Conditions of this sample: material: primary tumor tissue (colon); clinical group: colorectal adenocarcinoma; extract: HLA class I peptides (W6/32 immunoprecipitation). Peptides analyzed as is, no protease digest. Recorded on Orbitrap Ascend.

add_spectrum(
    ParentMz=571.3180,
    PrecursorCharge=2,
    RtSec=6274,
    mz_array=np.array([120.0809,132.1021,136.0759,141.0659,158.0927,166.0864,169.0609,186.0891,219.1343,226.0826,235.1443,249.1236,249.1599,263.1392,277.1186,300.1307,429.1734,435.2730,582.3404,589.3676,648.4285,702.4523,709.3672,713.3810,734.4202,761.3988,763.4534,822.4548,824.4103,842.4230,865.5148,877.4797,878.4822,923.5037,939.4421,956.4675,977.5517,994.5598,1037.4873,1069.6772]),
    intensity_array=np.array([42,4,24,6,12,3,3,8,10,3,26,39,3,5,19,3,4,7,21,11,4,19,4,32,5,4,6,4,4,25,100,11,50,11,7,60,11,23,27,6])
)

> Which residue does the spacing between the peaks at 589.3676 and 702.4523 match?
With a residue mass of 113.0841, leucine or isoleucine (L/I) matches the gap of 113.0847.

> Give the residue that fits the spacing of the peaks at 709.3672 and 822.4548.
The spacing of 113.0876 matches leucine or isoleucine (L/I), whose residue mass is 113.0841.

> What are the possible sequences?
FEYLRLTSL, probability 0.99

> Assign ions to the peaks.
865.5148 y_7, 120.0809 imm F, 249.1236 a_2, 136.0759 imm Y, 994.5598 y_8, 702.4523 y_6, 277.1186 b_2, 923.5037 b_7, 589.3676 y_5, 219.1343 y_2, 709.3672 b_5, 822.4548 b_6, 132.1021 y_1
Apparently also in the isolation window: NANEMFRIF/2 at m/z 571.28, with 166.0864 y_1, 186.0891 b_2, 300.1307 b_3, 429.1734 b_4, 435.2730 y_3, 582.3404 y_4, 713.3810 y_5, 842.4230 y_6, 956.4675 y_7